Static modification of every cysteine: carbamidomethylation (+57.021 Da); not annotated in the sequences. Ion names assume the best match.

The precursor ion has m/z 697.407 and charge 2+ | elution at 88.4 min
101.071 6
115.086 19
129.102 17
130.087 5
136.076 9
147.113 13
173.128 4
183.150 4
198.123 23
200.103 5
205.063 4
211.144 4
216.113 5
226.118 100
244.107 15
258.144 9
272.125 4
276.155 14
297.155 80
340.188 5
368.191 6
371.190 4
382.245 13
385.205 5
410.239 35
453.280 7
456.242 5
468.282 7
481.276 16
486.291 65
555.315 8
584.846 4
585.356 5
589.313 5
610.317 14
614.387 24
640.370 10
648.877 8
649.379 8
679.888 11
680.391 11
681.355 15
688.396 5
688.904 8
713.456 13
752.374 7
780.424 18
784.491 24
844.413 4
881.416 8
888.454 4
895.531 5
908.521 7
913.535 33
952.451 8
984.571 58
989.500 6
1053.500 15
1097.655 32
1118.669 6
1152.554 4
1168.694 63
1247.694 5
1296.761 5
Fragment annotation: [(101.071, "immonium Q"), (129.102, "y1-H2O"), (130.087, "y1-NH3"), (147.113, "y1"), (183.150, "internal-PI-CO"), (198.123, "a2"), (200.103, "internal-QA"), (211.144, "internal-PI"), (226.118, "b2"), (258.144, "y2-H2O"), (272.125, "internal-AEA"), (276.155, "y2"), (297.155, "b3"), (340.188, "internal-PIE"), (371.190, "internal-AEAV"), (382.245, "a4"), (385.205, "internal-ALAE"), (410.239, "b4"), (453.280, "a5"), (468.282, "y4-H2O"), (481.276, "b5"), (486.291, "y4"), (584.846, "y11^2+"), (610.317, "b6"), (614.387, "y5"), (640.370, "y12-NH3^2+"), (648.877, "y12^2+"), (649.379, "y12^2+ 13C"), (681.355, "b7"), (688.396, "parent-H2O^2+"), (688.904, "parent-H2O^2+ 13C"), (713.456, "y6"), (780.424, "b8"), (784.491, "y7"), (895.531, "y8-H2O"), (908.521, "b9"), (913.535, "y8"), (984.571, "y9"), (1097.655, "y10"), (1168.694, "y11"), (1247.694, "b12"), (1296.761, "y12")]
Putative peptide: PQALAEAVKPIEK
P(correct): 99%
Alternative assignments: n/a
Modifications: none
Chemical formula: C63H108N16O19
Intensity explained: 83%
Cleavages seen: 11 of 12
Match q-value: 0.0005
Specificity: one end was not made by the enzyme
Order not fixed by the main ion series: P10-I11

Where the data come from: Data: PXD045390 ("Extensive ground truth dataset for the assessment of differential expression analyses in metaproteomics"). Enzyme: trypsin. Run on Orbitrap Exploris 480, fragmented with HCD.